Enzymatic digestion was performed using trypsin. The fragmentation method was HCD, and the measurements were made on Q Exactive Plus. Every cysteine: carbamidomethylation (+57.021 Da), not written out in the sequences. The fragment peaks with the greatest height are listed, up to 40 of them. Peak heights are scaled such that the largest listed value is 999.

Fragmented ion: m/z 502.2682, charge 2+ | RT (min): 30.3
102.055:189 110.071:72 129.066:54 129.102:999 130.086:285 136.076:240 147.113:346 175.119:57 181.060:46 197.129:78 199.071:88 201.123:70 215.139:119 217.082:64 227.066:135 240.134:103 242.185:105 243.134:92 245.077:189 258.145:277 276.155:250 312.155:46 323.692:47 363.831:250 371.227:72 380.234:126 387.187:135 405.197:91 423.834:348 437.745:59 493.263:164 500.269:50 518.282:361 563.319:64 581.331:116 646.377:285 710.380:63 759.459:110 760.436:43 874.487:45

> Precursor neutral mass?
1002.522 Da. Working: subtract the proton mass 1.00728 from the m/z, then multiply by 2.

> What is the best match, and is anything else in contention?
EDIKLEEK - 0.99

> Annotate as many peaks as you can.
a_1 (102.055) | y_1-H2O (129.102) | y_1-NH3 (130.086) | y_1 (147.113) | int(LE-CO) (215.139) | a_2 (217.082) | b_2-H2O (227.066) | int(IK) (242.185) | int(LE) (243.134) | b_2 (245.077) | y_2-H2O (258.145) | y_2 (276.155) | y_5 2+ (323.692) | y_6-H2O 2+ (371.227) | y_6 2+ (380.234) | y_3-H2O (387.187) | y_3 (405.197) | y_7 2+ (437.745) | precursor-H2O 2+ (493.263) | y_4-H2O (500.269) | y_4 (518.282) | b_5-H2O (581.331) | y_5 (646.377) | y_6 (759.459) | y_7 (874.487)

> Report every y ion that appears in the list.
y1, y2, y3, y4, y5, y6 and y7.

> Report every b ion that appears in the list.
b2.

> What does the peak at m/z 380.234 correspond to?
The peak at m/z 380.234 belongs to y_6 2+, i.e. the last 6 residues (IKLEEK), charge 2+.